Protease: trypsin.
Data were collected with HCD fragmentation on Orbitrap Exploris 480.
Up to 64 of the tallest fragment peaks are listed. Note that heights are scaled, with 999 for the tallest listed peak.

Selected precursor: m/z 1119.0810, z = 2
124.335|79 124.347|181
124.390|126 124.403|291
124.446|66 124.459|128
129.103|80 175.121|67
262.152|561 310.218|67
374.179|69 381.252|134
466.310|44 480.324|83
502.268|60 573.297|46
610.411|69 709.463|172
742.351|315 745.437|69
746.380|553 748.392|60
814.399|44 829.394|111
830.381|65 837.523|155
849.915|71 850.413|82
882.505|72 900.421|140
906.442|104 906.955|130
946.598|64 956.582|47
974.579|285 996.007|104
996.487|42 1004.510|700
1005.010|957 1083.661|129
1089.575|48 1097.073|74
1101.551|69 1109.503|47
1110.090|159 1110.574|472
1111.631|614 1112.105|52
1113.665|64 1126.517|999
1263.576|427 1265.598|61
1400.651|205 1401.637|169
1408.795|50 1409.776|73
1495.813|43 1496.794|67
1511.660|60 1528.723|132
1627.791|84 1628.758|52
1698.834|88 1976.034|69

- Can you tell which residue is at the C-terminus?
  It is arginine (R).

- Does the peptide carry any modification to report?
  No modifications to list.

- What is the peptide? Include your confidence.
  TKPVIAVQHHPEASPGPNDSR
How sure: 99%
Could also be: nothing close

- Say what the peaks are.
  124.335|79[unassigned] 124.347|181[unassigned]
124.390|126[unassigned] 124.403|291[unassigned]
124.446|66[unassigned] 124.459|128[unassigned]
129.103|80[unassigned] 175.121|67[y1]
262.152|561[y2] 310.218|67[unassigned]
374.179|69[unassigned] 381.252|134[internal PVIA]
466.310|44[unassigned] 480.324|83[internal PVIAV]
502.268|60[unassigned] 573.297|46[unassigned]
610.411|69[unassigned] 709.463|172[b7]
742.351|315[y7] 745.437|69[unassigned]
746.380|553[unassigned] 748.392|60[b14^2]
814.399|44[unassigned] 829.394|111[y8]
830.381|65[unassigned] 837.523|155[b8]
849.915|71[y16^2] 850.413|82[y16^2 isotope]
882.505|72[unassigned] 900.421|140[y9]
906.442|104[y17^2] 906.955|130[unassigned]
946.598|64[unassigned] 956.582|47[b9-H2O]
974.579|285[b9] 996.007|104[y19-NH3^2]
996.487|42[unassigned] 1004.510|700[y19^2]
1005.010|957[y19^2 isotope] 1083.661|129[unassigned]
1089.575|48[unassigned] 1097.073|74[unassigned]
1101.551|69[unassigned] 1109.503|47[y11-NH3]
1110.090|159[prec-H2O^2] 1110.574|472[prec-NH3^2]
1111.631|614[b10] 1112.105|52[unassigned]
1113.665|64[unassigned] 1126.517|999[y11]
1263.576|427[y12] 1265.598|61[unassigned]
1400.651|205[y13] 1401.637|169[unassigned]
1408.795|50[b13] 1409.776|73[unassigned]
1495.813|43[b14] 1496.794|67[unassigned]
1511.660|60[y14-NH3] 1528.723|132[unassigned]
1627.791|84[unassigned] 1628.758|52[unassigned]
1698.834|88[unassigned] 1976.034|69[b19]

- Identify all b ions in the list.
  b7, b8, b9, b10, b13, b14 and b19.